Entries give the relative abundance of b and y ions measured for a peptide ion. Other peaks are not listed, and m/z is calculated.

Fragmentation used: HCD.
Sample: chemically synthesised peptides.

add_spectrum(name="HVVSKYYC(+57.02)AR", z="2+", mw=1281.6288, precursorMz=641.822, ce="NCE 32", mz=[175.119, 237.135, 336.203, 406.187, 423.235, 569.250, 573.292, 732.313, 860.408, 947.440, 1046.509, 1145.577], rel=[6, 62, 10, 2, 4, 4, 11, 14, 7, 39, 100, 13], annotation=["y1", "b2", "b3", "y3", "b4", "y4", "y9++", "y5", "y6", "y7", "y8", "y9"])

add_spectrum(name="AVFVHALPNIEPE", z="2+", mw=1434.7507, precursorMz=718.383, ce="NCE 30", mz=[148.060, 245.113, 318.181, 374.156, 417.250, 475.266, 554.309, 625.346, 698.336, 738.430, 949.525, 1062.609, 1191.652], rel=[5, 100, 2, 1, 1, 2, 6, 20, 2, 32, 9, 5, 18], annotation=["y1", "y2", "b3", "y3", "b4", "b9++", "b5", "b6", "y6", "b7", "b9", "b10", "b11"])

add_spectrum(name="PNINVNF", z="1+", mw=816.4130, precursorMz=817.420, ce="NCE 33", mz=[166.086, 212.103, 280.129, 325.187, 379.198, 439.230, 538.298, 652.341], rel=[1, 100, 10, 48, 4, 77, 31, 5], annotation=["y1", "b2", "y2", "b3", "y3", "b4", "b5", "b6"])

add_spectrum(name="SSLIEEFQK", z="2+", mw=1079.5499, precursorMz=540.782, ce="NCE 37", mz=[147.113, 175.071, 275.171, 288.155, 397.208, 401.239, 422.240, 551.282, 680.325, 793.409, 906.493, 993.525], rel=[29, 55, 48, 31, 3, 3, 71, 45, 100, 75, 17, 3], annotation=["y1", "b2", "y2", "b3", "y6++", "b4", "y3", "y4", "y5", "y6", "y7", "y8"])

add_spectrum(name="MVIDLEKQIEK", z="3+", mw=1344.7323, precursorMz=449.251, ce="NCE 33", mz=[147.113, 231.116, 259.153, 276.155, 389.239, 444.263, 501.777, 517.298, 558.319, 607.853, 645.393, 774.436, 887.520, 1002.547], rel=[100, 32, 7, 31, 21, 50, 77, 32, 69, 30, 50, 57, 39, 74], annotation=["y1", "b2", "y4++", "y2", "y3", "y7++", "y8++", "y4", "y9++", "y10++", "y5", "y6", "y7", "y8"])

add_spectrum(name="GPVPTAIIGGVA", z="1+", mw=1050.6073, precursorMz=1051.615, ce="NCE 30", mz=[155.081, 254.150, 351.203, 416.250, 452.250, 523.287, 636.372, 749.456, 798.472, 806.477, 863.499, 962.567], rel=[10, 18, 8, 11, 12, 50, 100, 44, 58, 12, 17, 22], annotation=["b2", "b3", "b4", "y5", "b5", "b6", "b7", "b8", "y9", "b9", "b10", "b11"])

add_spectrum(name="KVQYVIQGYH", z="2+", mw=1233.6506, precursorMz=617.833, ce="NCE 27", mz=[156.077, 228.171, 319.140, 356.229, 376.162, 504.220, 519.293, 617.304, 716.373, 731.445, 859.504, 879.436, 916.525, 1007.495, 1079.588, 1106.563], rel=[100, 14, 12, 14, 28, 16, 6, 36, 14, 8, 4, 20, 6, 18, 14, 8], annotation=["y1", "b2", "y2", "b3", "y3", "y4", "b4", "y5", "y6", "b6", "b7", "y7", "b8", "y8", "b9", "y9"])